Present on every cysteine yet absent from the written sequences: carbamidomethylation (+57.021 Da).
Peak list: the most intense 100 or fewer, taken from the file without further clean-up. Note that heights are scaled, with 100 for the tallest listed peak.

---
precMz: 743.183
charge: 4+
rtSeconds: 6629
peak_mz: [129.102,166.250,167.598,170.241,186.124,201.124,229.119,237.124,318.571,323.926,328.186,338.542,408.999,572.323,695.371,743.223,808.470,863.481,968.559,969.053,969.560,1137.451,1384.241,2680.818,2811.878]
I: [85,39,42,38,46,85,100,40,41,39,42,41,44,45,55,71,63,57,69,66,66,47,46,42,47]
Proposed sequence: DLVEPRLLQYKLQEPILLLGKEKFS (0.90)
Formula: C139H229N33O38
Bonds covered: 6 of 24
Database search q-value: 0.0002
Source protein: Small ribosomal subunit protein uS9 (LOC113500369, A0A7E5W8Z9)
Residues: 52-76
Neutral mass: 2968.703 Da
Order not fixed by the main ion series: D1-L2, E4-E14, P15-I16, G20-S25
Peak annotations:
internal GK	186.124
a2	201.124
b2	229.119
b3	328.186
y6	695.371
y7	808.470
b14(2+)	863.481
b16(2+)	968.559
b16(2+) iso1	969.053
b16(2+) iso2	969.560

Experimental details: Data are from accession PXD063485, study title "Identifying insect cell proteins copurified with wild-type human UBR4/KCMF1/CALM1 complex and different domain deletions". Species sampled: Trichoplusia ni. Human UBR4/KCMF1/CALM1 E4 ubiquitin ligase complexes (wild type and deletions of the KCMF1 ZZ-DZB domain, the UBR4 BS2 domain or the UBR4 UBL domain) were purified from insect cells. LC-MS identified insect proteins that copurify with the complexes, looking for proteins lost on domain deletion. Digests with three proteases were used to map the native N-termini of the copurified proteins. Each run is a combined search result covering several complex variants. Recorded for this sample: strain: High Five cells; material: purified recombinant human UBR4/KCMF1/CALM1 complex with copurified insect proteins; extract: HisTrap affinity and size-exclusion purification. enzyme=Asp-N. Instrument = Orbitrap Exploris 480; fragmentation = HCD.